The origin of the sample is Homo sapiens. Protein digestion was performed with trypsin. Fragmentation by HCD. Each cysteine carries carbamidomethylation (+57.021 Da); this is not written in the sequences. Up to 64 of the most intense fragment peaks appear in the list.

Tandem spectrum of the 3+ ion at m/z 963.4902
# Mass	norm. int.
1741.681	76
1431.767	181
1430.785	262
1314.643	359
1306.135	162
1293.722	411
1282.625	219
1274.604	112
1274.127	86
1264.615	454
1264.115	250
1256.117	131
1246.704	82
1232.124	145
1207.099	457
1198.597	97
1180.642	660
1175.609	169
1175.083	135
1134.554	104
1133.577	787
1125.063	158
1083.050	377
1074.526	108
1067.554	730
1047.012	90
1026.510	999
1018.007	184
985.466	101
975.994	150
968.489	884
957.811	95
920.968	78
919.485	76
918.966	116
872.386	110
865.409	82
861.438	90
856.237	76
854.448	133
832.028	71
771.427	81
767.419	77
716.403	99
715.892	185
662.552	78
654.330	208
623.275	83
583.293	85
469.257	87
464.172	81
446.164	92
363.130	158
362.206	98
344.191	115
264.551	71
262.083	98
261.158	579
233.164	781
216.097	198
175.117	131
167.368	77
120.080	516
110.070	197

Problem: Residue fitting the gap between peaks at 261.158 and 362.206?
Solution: Observed 101.048, residue mass 101.048, matched to threonine (T).

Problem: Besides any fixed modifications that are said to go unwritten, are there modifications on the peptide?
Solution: Yes, this peptide carries oxidation on M5.

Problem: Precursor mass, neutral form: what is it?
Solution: The neutral mass is 2887.449 Da, from (m/z − 1.00728) × 3.

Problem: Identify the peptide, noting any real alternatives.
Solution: FLTNM(+15.99)TITNDYQHLLVNSIANFFR
How sure: 99%
Other contenders: none in contention

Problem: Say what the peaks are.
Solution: [(110.070, "immonium H"), (120.080, "immonium F"), (175.117, "y1"), (216.097, "int TN"), (233.164, "a2"), (261.158, "b2"), (262.083, "int NM(+15.99)"), (344.191, "b3-H2O"), (362.206, "b3"), (363.130, "int TNM(+15.99)"), (469.257, "y3"), (583.293, "y4"), (623.275, "b5"), (654.330, "y5"), (715.892, "y12^2+"), (767.419, "y6"), (854.448, "y7"), (918.966, "y15^2+"), (957.811, "precursor-NH3^3+"), (968.489, "y8"), (975.994, "y16^2+"), (1018.007, "b17^2+"), (1026.510, "y17^2+"), (1067.554, "y9"), (1074.526, "y18-NH3^2+"), (1083.050, "y18^2+"), (1125.063, "y19-NH3^2+"), (1133.577, "y19^2+"), (1180.642, "y10"), (1198.597, "y20-NH3^2+"), (1207.099, "y20^2+"), (1232.124, "y21-CH4SO^2+"), (1264.115, "y21^2+"), (1264.615, "y21^2+ isotope"), (1293.722, "y11"), (1306.135, "y22-NH3^2+"), (1314.643, "y22^2+"), (1430.785, "y12")]

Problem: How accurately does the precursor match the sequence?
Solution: Using the theoretical m/z of 963.4848, one obtains an error of +5.6 ppm.

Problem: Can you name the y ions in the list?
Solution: y1, y3, y4, y5, y6, y7, y8, y9, y10, y11, y12, y15, y16, y17, y18, y19, y20, y21 and y22.

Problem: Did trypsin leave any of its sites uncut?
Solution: No.